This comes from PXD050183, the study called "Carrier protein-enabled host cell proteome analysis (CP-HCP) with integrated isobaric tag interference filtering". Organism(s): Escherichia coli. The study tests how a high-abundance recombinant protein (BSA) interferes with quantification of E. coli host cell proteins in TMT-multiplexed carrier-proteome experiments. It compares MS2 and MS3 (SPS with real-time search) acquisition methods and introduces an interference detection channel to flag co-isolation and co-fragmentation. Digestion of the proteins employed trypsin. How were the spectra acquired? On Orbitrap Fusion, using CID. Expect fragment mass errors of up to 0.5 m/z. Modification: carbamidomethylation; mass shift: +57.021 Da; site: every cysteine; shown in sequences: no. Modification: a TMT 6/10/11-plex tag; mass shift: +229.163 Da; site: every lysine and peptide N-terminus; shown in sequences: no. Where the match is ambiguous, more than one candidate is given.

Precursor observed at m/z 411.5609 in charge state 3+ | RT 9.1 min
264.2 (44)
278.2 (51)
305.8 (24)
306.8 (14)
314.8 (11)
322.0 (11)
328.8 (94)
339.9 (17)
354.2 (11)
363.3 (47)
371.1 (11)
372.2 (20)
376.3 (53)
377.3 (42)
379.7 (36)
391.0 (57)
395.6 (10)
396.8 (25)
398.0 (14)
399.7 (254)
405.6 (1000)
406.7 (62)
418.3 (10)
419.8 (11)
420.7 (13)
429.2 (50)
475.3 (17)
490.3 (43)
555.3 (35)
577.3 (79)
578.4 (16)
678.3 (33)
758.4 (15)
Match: TSHTSIMAR, 98%
Mods: only the fixed ones
Chemical formula: C48[13C]4H90N15[15N]O16S
Mass error: +5.1 ppm
Order taken from the database: T1-H3, I6-R9
Fragment annotation:
ion	m/z
b3(2+)	278.2
b4(2+)	328.8
b5-18(2+)	363.3
b5(2+)	372.2
y7-17(2+) or y7-18(2+)	399.7
precursor-18(3+)	405.6
y4	490.3
b3	555.3
y5	577.3
y5+i	578.4
y6	678.3